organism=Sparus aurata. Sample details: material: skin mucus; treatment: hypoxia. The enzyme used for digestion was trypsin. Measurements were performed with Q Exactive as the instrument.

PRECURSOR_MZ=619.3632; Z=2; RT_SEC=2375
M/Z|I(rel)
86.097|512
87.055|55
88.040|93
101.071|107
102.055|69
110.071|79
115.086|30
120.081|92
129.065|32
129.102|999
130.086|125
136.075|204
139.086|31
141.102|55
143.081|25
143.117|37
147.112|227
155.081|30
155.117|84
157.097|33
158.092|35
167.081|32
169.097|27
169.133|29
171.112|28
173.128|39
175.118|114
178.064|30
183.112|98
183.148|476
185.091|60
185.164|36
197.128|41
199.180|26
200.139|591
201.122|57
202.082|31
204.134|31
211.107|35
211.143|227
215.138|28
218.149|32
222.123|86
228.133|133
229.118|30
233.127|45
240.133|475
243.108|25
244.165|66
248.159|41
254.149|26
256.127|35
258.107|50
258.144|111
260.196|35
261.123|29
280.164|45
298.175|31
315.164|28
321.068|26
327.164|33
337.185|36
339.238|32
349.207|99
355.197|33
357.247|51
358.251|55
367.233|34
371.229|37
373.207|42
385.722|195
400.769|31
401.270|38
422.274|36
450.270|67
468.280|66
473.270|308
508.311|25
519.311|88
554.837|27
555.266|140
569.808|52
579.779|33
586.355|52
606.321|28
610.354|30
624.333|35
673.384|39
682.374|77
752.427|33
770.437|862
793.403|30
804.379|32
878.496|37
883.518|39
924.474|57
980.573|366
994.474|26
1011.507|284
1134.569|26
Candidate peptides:
* EKPIPSLPSAAK	0.99
Monoisotopic mass: 1236.7078 Da | Intensity explained: 56% | Backbone bonds with an ion: 9 of 11 | Protein match: Osteoclast-stimulating factor 1 (CD2AP, A0A671TZT2) | Order not shown by the fragments: P8-A10
Fragment assignments:
86.097 → imm L/I
102.055 → a1
129.102 → y1-H2O
130.086 → y1-NH3
147.112 → y1
200.139 → y2-H2O
201.122 → y2-NH3
218.149 → y2
240.133 → b2-H2O
256.127 → internal-PSA
258.144 → b2
280.164 → internal-IPS-H2O
298.175 → internal-IPS
327.164 → internal-PSAA
337.185 → b3-H2O
339.238 → internal-KPI
355.197 → b3
385.722 → y8²⁺
450.270 → b4-H2O
468.280 → b4
473.270 → y5
508.311 → internal-PIPSL
554.837 → y11²⁺
586.355 → y6
610.354 → precursor-H2O²⁺
673.384 → y7
752.427 → y8-H2O
770.437 → y8
883.518 → y9
980.573 → y10